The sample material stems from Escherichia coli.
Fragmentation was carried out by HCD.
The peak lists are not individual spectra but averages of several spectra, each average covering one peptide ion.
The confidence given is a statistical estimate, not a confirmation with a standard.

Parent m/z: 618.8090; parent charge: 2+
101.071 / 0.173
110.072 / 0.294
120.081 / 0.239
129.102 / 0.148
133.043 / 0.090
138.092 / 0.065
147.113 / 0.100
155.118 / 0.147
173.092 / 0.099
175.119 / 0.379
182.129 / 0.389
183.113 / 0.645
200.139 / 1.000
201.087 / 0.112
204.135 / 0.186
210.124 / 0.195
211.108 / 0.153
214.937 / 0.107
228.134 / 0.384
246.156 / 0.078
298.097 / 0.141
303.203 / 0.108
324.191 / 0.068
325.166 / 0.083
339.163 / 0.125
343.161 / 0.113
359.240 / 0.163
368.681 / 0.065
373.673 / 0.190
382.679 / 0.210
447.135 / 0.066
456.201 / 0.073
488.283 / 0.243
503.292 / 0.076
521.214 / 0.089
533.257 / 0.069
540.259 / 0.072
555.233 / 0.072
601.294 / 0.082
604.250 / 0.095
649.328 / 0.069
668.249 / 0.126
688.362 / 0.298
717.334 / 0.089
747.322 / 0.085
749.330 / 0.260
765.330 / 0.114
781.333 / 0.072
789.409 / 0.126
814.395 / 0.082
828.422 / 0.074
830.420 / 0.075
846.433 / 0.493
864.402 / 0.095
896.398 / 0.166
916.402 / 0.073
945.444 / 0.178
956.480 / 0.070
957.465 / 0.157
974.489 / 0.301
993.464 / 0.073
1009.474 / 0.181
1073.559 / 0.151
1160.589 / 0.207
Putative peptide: QVLFSEDDVGK
Estimated confidence: 0.99
Chemical formula: C54H85N13O20
Theoretical neutral mass: 1235.6034 Da
Order not shown by the fragments: Q1-V2, S5-E6
Fragment ions:
101.071 a1
120.081 immonium F
129.102 y1-H2O
147.113 y1
200.139 a2
204.135 y2
210.124 b2-H2O
211.108 b2-NH3
228.134 b2
303.203 y3
324.191 b3-NH3
447.135 internal-SEDD
488.283 b4
533.257 y5
749.330 y7
896.398 y8
916.402 b8-H2O